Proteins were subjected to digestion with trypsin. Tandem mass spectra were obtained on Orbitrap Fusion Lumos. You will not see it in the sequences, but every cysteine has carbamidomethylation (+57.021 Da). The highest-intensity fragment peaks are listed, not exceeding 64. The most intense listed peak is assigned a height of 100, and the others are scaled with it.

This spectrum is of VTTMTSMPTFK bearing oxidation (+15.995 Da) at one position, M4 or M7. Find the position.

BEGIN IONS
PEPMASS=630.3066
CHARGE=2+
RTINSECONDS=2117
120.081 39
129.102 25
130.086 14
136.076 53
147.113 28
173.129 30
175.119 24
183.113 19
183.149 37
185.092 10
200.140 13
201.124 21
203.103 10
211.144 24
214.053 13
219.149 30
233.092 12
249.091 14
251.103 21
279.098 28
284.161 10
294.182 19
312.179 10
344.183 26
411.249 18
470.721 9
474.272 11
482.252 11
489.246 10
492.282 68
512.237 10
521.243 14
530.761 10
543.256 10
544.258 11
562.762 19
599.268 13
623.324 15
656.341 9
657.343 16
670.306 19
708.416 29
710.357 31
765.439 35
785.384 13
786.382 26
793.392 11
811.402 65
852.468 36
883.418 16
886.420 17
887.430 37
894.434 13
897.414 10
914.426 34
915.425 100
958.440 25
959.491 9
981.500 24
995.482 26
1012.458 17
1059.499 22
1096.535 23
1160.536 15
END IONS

There is a fit between y5+ at 623.324, y6+ at 710.357 and y7+ at 811.402 and M4, and none between y5+ at 623.324, y6+ at 710.357 and y7+ at 811.402 and M7. The modification sits at M4, so the peptide is VTTM[+15.9949]TSMPTFK.

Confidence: confident
Fragment matches:
m/z 147.11: y1+ +K
m/z 294.18: y2+ +F
m/z 492.28: y4+ +PT
m/z 623.32: y5+ +M
m/z 710.36: y6+ +S
m/z 811.40: y7+ +T
m/z 958.44: y8+ +M[+15.9949]
m/z 1160.54: y10+ +TT
m/z 201.12: b2+ +VT
m/z 129.10: y1-H2O+
m/z 130.09: y1-NH3+
m/z 474.27: y4-H2O+
m/z 793.39: y7-H2O+
m/z 470.72: y8-H2O++
m/z 521.24: y9-H2O++
m/z 1096.54: y10-CH4SO+
m/z 183.11: b2-H2O+
m/z 284.16: b3-H2O+
m/z 173.13: a2+
m/z 120.08: imm F